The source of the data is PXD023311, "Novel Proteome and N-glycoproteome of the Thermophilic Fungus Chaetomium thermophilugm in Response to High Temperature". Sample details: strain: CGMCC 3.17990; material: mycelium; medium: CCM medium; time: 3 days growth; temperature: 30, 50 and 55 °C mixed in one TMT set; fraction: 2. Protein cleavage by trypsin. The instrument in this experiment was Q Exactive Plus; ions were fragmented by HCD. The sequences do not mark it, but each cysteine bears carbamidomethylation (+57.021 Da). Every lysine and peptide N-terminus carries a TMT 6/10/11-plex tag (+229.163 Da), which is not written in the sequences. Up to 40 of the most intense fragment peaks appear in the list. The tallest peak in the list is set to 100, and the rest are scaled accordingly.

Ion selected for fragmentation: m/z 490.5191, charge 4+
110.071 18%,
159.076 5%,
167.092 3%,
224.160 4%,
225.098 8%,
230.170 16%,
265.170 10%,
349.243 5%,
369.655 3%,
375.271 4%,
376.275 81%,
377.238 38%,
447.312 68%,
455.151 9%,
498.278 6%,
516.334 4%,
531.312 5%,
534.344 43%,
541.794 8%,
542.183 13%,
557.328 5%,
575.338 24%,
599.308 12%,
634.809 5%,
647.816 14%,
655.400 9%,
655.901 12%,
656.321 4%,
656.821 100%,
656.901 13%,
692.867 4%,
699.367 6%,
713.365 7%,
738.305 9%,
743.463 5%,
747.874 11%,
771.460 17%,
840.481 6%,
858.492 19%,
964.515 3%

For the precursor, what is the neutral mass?
In daltons, 1958.047, from (m/z − 1.00728) × 4.

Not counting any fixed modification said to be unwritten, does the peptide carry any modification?
None to report.

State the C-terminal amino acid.
Lysine, i.e. K.

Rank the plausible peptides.
1. FPTPVSHSDDLSAK, probability 0.99

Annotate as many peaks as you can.
110.071	imm(H)
159.076	int. SA
224.160	y2 2+
225.098	int. SH
230.170	tag ion
349.243	a1
376.275	y1
377.238	b1
447.312	y2
455.151	int. HSDD
498.278	b7 2+
516.334	y3-H2O
534.344	y3
541.794	b8 2+
557.328	b3-H2O
575.338	b3
599.308	b9 2+
647.816	b10-H2O 2+
656.821	b10 2+
692.867	y11 2+
713.365	b11 2+
743.463	a5
747.874	b12-H2O 2+
771.460	b5
840.481	b6-H2O
858.492	b6
964.515	y7

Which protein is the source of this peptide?
Ribosomal protein (CTHT_0023560, G0S4Z9, Chaetomium thermophilum), residues 134 to 147.

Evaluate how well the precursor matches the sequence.
The mass error is -2.1 ppm, as the calculated m/z is 490.5201.